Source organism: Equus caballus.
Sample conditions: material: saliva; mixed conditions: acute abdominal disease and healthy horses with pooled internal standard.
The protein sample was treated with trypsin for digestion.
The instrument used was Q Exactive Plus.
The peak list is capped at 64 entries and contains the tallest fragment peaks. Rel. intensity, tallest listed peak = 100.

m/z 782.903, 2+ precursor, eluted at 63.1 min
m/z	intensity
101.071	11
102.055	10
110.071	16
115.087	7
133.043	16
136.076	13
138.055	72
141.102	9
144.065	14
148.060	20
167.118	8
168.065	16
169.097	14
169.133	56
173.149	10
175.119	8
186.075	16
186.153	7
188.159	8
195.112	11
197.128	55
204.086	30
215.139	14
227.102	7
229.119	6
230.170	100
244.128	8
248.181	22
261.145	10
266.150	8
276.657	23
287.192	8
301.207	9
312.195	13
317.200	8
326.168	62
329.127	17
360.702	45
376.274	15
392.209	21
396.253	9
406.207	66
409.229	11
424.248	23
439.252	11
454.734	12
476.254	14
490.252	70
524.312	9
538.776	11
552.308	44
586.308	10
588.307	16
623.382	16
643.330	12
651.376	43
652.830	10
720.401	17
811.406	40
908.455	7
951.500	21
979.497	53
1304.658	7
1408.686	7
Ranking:
1. (tmt)-GHQVC(cam)PAPVEIE	high, 99%
PTMs: a TMT 6/10/11-plex tag on the N-terminus and carbamidomethylation on C5; Elemental formula: C65[13C]4H110N17[15N]O21S; Matched intensity: 51%; Bond coverage: 11 of 11; From protein: VWFD domain-containing protein (A0A3Q2HF40); Residues: 1240-1251; Species: Equus caballus; Neutral mass: 1563.791 Da; Cleavage: one end was not made by the enzyme
Fragment matches:
101.071 → imm. Q
102.055 → imm. E
110.071 → imm. H
133.043 → imm. C(cam)
148.060 → y1
230.170 → cleaved tag
261.145 → y2
266.150 → int. PAP
287.192 → b1
326.168 → int. PVE
329.127 → int. C(cam)PA
396.253 → a2
424.248 → b2
439.252 → int. PVEI
454.734 → b6^2
490.252 → b7^2
524.312 → a3
538.776 → b8^2
552.308 → b3
586.308 → y5
588.307 → b9^2
623.382 → a4
651.376 → b4
652.830 → b10^2
811.406 → b5
908.455 → b6
951.500 → a7
979.497 → b7
1304.658 → b10